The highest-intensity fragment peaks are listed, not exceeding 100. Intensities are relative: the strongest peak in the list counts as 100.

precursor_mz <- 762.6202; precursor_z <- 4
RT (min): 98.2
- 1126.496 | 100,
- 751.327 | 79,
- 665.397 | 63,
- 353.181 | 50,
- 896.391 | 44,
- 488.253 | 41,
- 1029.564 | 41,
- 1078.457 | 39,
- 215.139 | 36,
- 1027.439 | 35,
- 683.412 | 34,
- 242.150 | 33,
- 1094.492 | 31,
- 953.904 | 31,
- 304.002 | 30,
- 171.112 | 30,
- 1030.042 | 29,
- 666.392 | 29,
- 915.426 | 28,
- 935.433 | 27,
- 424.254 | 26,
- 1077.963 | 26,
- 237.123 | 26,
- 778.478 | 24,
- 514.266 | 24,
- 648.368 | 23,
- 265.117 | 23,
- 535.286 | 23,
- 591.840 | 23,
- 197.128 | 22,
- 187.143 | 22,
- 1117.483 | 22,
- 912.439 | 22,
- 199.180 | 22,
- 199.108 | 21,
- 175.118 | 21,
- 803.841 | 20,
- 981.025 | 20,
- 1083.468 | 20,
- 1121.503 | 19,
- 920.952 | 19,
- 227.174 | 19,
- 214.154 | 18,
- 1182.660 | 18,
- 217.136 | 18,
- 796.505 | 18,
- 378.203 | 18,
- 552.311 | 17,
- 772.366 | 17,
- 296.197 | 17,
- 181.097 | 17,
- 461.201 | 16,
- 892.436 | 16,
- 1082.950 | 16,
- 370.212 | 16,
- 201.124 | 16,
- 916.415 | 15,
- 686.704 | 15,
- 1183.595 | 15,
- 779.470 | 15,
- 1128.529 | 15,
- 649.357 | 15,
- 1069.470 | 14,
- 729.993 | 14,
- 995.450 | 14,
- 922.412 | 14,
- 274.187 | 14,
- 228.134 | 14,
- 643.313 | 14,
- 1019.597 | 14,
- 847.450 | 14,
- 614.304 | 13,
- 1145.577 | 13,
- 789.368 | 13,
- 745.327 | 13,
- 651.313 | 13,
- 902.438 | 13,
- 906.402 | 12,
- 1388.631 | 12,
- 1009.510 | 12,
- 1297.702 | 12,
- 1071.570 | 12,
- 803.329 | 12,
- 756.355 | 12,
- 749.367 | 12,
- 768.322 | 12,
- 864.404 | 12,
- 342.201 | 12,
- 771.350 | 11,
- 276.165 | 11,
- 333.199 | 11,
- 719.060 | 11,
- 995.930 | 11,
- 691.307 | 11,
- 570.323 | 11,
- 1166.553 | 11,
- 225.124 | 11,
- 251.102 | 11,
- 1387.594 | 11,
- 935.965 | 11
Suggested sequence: QLQVTLIPTFDSVAM(+15.99)HEWYEETHTR
Reliability: 0.99
Modifications: oxidation on M15 | Intensity explained: 44% | Bonds covered: 18 of 24 | Protein's organism: Bos taurus
Fragment assignments: 175.118 -> y1, 276.165 -> y2, 514.266 -> y4, 643.313 -> y5, 772.366 -> y6, 935.433 -> y7, 1121.503 -> y8, 1387.594 -> y10, 803.329 -> y12 2+, 896.391 -> y14 2+, 953.904 -> y15 2+, 1027.439 -> y16 2+, 1077.963 -> y17 2+, 1126.496 -> y18 2+, 751.327 -> y18 3+, 242.150 -> b2, 370.212 -> b3, 570.323 -> b5, 683.412 -> b6, 796.505 -> b7, 1069.470 -> y17-NH3 2+, 1094.492 -> y18-CH4SO 2+, 1117.483 -> y18-H2O 2+, 225.124 -> b2-NH3, 353.181 -> b3-NH3, 552.311 -> b5-H2O, 665.397 -> b6-H2O, 666.392 -> b6-NH3, 778.478 -> b7-H2O, 779.470 -> b7-NH3, 214.154 -> a2, 461.201 -> int(PTFD), 1078.457 -> y17 2+ isotope

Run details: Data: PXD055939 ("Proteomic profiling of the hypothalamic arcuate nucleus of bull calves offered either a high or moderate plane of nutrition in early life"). Sampled organism(s): Bos taurus. Sample conditions: material: hypothalamic arcuate nucleus. Proteolysis: trypsin. Fragmentation by HCD; spectra measured on Q Exactive HF.